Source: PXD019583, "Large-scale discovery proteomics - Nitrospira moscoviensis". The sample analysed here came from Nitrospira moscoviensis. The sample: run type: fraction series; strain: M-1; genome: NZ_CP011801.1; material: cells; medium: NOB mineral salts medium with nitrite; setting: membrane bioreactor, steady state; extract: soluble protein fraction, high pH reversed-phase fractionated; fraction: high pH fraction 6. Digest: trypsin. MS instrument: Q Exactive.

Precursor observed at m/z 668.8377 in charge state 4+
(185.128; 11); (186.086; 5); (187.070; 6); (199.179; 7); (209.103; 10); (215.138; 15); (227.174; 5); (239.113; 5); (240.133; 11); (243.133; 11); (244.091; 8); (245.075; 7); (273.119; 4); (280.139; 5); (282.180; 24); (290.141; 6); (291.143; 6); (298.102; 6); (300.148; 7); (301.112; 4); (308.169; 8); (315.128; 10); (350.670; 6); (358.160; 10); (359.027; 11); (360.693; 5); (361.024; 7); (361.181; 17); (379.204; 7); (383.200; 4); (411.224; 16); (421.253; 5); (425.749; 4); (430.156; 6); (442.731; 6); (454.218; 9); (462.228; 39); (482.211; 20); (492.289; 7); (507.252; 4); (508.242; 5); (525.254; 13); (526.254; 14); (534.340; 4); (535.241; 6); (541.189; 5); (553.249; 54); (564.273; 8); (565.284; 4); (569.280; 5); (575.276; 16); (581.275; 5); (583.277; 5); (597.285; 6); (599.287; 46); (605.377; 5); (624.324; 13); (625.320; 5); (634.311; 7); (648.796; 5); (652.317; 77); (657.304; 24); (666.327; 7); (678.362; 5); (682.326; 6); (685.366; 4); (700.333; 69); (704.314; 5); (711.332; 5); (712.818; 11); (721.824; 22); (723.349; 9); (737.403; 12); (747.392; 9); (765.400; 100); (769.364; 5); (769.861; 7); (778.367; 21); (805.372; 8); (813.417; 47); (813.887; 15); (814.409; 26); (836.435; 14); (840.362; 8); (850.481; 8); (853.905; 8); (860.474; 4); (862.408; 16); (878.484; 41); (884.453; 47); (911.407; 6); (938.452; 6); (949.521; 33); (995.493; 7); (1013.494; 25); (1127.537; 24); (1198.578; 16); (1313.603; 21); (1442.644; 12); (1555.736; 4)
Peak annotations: 290.141 -> y2 | 361.181 -> y3 | 462.228 -> y4 | 599.287 -> y5 | 300.148 -> y5++ | 700.333 -> y6 | 350.670 -> y6++ | 813.417 -> y7 | 884.453 -> y8 | 442.731 -> y8++ | 1013.494 -> y9 | 507.252 -> y9++ | 1127.537 -> y10 | 564.273 -> y10++ | 1198.578 -> y11 | 1313.603 -> y12 | 657.304 -> y12++ | 1442.644 -> y13 | 721.824 -> y13++ | 1555.736 -> y14 | 778.367 -> y14++ | 813.887 -> y15++ | 862.408 -> y16++ | 575.276 -> y16+++ | 482.211 -> b4 | 553.249 -> b5 | 652.317 -> b6 | 765.400 -> b7 | 383.200 -> b7++ | 878.484 -> b8 | 949.521 -> b9 | 273.119 -> y2-NH3 | 581.275 -> y5-H2O | 291.143 -> y5-H2O++ | 682.326 -> y6-H2O | 995.493 -> y9-H2O | 648.796 -> y12-NH3++ | 712.818 -> y13-H2O++ | 769.364 -> y14-H2O++ | 769.861 -> y14-NH3++ | 805.372 -> y15-NH3++ | 853.905 -> y16-NH3++ | 535.241 -> b5-H2O | 634.311 -> b6-H2O | 747.392 -> b7-H2O | 860.474 -> b8-H2O | 454.218 -> a4 | 525.254 -> a5 | 624.324 -> a6 | 737.403 -> a7 | 185.128 -> IA internal | 186.086 -> AN internal | 187.070 -> DA internal | 199.179 -> LI-CO internal | 209.103 -> AH internal | 215.138 -> LT internal | 227.174 -> LI internal | 239.113 -> TH internal | 240.133 -> APA internal | 243.133 -> LE internal | 244.091 -> NE internal | 245.075 -> ED internal | 280.139 -> AHA internal | 282.180 -> IAP internal | 301.112 -> DAN internal | 308.169 -> HAV internal | 315.128 -> ANE internal | 358.160 -> LED internal | 379.204 -> AHAV internal | 411.224 -> PALE internal | 421.253 -> HAVL internal | 430.156 -> EDAN internal | 597.285 -> PALEDA internal
Proposed peptide: SWAHAVLIAPALEDANEALTHTADR, probability 0.99
Modified residues: none
Explained intensity: 86%
Backbone bonds with an ion: 20 of 24
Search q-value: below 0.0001
Protein: Outer membrane lipoprotein BamD-like domain-containing protein (NITMOv2_2231, A0A0K2GDF4)
Organism: Nitrospira moscoviensis
Measured neutral mass: 2671.322 Da
Order not shown by the fragments: S1-H4, D24-R25